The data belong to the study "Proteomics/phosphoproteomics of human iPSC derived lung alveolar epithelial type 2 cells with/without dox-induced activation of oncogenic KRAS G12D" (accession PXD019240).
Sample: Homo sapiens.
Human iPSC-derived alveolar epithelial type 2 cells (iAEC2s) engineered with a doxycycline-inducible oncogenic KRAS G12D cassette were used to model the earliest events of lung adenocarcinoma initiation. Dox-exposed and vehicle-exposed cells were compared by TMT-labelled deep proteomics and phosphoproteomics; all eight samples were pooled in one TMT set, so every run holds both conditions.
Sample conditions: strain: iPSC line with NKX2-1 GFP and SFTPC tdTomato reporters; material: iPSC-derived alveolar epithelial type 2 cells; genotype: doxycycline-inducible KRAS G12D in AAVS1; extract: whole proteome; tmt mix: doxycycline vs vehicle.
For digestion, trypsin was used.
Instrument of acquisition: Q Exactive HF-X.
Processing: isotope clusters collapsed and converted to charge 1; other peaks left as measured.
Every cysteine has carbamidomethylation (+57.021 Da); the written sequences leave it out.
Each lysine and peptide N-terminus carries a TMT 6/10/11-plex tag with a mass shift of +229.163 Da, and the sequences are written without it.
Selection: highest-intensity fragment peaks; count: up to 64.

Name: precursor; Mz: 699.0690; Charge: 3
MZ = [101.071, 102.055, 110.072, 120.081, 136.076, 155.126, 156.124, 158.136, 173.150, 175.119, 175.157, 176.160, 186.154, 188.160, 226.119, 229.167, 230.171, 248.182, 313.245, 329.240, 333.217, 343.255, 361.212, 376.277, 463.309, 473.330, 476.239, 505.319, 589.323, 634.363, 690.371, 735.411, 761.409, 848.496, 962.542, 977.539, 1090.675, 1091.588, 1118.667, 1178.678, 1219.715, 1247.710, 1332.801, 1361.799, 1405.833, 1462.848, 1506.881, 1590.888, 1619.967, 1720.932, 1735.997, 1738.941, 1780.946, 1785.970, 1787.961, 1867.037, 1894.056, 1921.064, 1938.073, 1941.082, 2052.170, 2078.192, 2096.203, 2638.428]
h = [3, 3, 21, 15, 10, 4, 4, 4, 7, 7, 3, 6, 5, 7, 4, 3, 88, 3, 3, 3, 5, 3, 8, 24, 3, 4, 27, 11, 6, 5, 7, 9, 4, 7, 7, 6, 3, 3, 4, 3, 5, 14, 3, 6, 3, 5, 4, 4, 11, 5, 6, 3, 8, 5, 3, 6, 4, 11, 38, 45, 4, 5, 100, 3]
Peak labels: 230.171 -> tag ion, 476.239 -> b2, 376.277 -> y1, 1247.710 -> b7, 1619.967 -> y10, 505.319 -> y2, 735.411 -> y4, 361.212 -> b1, 848.496 -> y5, 690.371 -> b4, 977.539 -> y6, 589.323 -> b3, 634.363 -> y3, 333.217 -> a1, 1219.715 -> a7, 1118.667 -> b6, 1590.888 -> b10, 761.409 -> b5, 1506.881 -> y9, 1405.833 -> y8, 1090.675 -> a6, 102.055 -> immonium E
Best hit: MDLTAKELTEEK
Certainty: near certain, 99%
Next best: -
PTMs: only the fixed ones
Intensity explained: 40%
Backbone bonds with an ion: 11 of 11
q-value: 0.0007
Taxon: Homo sapiens
Observed mass: 2094.185 Da
Residues whose order the peaks leave open: none